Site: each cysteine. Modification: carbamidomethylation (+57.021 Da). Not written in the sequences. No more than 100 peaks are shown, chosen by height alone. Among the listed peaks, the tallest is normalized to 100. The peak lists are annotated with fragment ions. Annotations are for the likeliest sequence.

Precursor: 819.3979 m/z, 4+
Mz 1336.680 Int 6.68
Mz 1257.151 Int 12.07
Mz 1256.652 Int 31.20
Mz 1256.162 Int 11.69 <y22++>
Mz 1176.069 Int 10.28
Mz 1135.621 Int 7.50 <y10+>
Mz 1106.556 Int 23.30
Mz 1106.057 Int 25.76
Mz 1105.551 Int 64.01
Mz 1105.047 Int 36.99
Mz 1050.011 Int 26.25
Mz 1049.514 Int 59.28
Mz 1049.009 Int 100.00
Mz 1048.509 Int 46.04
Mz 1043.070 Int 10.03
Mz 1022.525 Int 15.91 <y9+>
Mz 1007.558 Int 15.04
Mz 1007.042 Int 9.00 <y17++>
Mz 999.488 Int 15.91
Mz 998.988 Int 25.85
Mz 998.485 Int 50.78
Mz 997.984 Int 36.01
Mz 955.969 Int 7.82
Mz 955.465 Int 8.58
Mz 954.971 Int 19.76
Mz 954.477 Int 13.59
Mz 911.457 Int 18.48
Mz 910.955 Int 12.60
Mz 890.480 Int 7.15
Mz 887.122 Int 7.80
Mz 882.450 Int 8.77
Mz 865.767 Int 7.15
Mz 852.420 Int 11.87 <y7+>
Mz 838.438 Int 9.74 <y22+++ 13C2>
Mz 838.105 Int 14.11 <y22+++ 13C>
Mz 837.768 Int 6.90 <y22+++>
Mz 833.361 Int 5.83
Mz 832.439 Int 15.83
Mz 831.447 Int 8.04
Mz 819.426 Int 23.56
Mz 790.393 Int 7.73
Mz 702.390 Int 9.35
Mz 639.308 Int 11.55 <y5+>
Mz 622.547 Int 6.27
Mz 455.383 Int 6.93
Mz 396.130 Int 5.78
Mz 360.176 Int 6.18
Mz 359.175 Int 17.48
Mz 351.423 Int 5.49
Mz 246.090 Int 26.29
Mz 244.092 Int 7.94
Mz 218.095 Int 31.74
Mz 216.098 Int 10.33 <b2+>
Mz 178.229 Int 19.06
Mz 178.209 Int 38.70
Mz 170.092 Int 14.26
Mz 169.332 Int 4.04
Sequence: NTDQASM[Oxidation]PDNTAAQK[GG]VSHLLGINVTDFTR, 0.90
Molecular formula: C136H220N42O50S
Mass error: -1.8 ppm
Intensity explained: 10%
Protein match: Myosin-9 (MYH9, P35579)
Protein positions: 359-387
Measured neutral mass: 3273.562 Da

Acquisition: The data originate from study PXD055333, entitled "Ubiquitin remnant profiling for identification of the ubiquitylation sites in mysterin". The sample originates from Homo sapiens. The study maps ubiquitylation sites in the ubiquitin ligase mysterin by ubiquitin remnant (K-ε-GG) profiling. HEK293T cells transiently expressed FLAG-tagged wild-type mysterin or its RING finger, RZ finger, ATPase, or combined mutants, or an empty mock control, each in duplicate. Recorded for this sample: strain: HEK293T; material: cells; genotype: mysterin wild type overexpression; extract: K-ε-GG ubiquitin remnant peptide enrichment. The proteins had been digested by trypsin. Tandem mass spectra were obtained on Orbitrap Fusion Lumos by means of HCD fragmentation.